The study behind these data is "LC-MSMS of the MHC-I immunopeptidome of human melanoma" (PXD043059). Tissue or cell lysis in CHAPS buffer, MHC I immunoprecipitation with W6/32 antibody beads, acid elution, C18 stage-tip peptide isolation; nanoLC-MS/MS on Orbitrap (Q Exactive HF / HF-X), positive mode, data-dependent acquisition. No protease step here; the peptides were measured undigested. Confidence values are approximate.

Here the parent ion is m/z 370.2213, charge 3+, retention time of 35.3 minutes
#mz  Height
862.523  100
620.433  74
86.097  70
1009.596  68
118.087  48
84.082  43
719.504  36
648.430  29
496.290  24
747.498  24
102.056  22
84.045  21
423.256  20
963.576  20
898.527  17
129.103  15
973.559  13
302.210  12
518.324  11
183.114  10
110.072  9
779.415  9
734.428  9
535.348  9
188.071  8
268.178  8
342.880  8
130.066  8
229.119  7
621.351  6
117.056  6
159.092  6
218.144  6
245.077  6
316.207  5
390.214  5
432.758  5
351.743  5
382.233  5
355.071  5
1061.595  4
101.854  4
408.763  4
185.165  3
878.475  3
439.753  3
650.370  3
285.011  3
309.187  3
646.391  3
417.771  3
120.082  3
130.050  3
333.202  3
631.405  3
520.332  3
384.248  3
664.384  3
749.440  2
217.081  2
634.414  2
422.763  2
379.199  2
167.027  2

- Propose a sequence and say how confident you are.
  KLRHIVDEV
Estimated confidence: confident

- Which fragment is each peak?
  862.523 [b7]; 620.433 [a5]; 86.097 [imm L/I]; 118.087 [y1]; 84.082 [imm K-NH3]; 719.504 [a6]; 648.430 [b5]; 496.290 [b8^2+]; 747.498 [b6]; 102.056 [imm E]; 84.045 [imm E-H2O]; 423.256 [b7-NH3^2+]; 973.559 [b8-H2O]; 518.324 [b4-NH3]; 110.072 [imm H]; 535.348 [b4]; 268.178 [b4^2+]; 229.119 [y2-H2O]; 245.077 [int. DE]; 316.207 [b5-NH3^2+]; 631.405 [b5-NH3]; 217.081 [int. DE-CO]; 422.763 [b7-H2O^2+]

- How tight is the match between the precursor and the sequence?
  The theoretical m/z is 370.2206, which gives an error of +1.8 ppm.

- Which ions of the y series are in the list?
  y1.

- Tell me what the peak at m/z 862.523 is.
  That's b7 at m/z 862.523, in other words the first 7 residues (KLRHIVD), charge 1+.